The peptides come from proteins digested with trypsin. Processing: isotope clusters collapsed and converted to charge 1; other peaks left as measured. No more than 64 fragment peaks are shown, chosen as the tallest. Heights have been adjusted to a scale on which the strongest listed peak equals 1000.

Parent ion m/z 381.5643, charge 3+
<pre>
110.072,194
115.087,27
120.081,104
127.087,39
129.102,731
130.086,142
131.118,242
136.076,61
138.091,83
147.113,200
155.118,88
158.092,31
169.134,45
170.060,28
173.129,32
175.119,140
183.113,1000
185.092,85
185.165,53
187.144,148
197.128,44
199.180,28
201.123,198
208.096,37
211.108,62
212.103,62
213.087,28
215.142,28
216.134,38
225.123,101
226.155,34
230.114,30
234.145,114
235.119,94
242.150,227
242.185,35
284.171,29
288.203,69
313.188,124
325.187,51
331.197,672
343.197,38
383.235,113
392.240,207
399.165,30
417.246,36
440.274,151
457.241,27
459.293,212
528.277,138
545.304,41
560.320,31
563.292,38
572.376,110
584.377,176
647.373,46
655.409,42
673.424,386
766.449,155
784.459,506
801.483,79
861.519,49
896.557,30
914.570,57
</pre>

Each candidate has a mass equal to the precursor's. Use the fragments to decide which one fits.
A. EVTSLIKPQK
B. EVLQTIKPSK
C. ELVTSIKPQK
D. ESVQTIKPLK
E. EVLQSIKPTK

(B)

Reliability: firm, 99%
Peak annotations: 129.102 [y1-H2O] | 130.086 [y1-NH3] | 147.113 [y1] | 201.123 [a2] | 211.108 [b2-H2O] | 216.134 [y2-H2O] | 234.145 [y2] | 313.188 [y3-H2O] | 325.187 [LQT-H2O internal] | 331.197 [y3] | 343.197 [LQT internal] | 392.240 [y7-H2O++] | 459.293 [y4] | 572.376 [y5] | 655.409 [y6-H2O] | 673.424 [y6] | 784.459 [y7-NH3] | 801.483 [y7] | 896.557 [y8-H2O] | 914.570 [y8]